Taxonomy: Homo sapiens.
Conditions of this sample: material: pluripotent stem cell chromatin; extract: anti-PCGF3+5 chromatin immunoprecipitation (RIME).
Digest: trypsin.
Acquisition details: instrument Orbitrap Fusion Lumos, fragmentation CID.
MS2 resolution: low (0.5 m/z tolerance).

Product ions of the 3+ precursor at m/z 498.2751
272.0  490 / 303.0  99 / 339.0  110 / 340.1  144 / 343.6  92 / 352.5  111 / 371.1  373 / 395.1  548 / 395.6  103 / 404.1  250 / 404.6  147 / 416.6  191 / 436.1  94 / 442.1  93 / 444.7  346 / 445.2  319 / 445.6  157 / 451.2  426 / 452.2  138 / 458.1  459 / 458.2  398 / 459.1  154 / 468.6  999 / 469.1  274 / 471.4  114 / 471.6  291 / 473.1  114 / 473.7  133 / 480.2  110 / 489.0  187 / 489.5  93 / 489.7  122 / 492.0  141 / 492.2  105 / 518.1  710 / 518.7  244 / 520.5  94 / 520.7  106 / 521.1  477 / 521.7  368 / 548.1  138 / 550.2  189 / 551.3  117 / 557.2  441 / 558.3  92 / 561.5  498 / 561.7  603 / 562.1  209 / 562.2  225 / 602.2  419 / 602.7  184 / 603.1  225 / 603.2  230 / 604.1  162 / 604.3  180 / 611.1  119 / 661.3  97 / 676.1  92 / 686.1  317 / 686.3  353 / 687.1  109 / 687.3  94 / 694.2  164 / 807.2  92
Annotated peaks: 272.0 y2, 343.6 y6^2, 371.1 y3, 395.1 b6-18^2, 404.1 b6^2, 436.1 b1, 458.1 y4, 468.6 b7^2, 518.1 b8^2, 550.2 b3, 557.2 y5, 558.3 y5 13C, 561.7 b9^2, 602.2 b10-18^2, 686.3 y6, 687.1 y6 13C, 694.2 b5
Peptide matches:
1) (tmtpro)-MGGGSIEVSVPR: 99%
Modifications: a TMTpro tag on the N-terminus | Theoretical neutral mass: 1491.8040 Da | Bond coverage: 8 of 11 | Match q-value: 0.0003 | From protein: Far upstream element-binding protein 3 (FUBP3, Q96I24) | Organism: Homo sapiens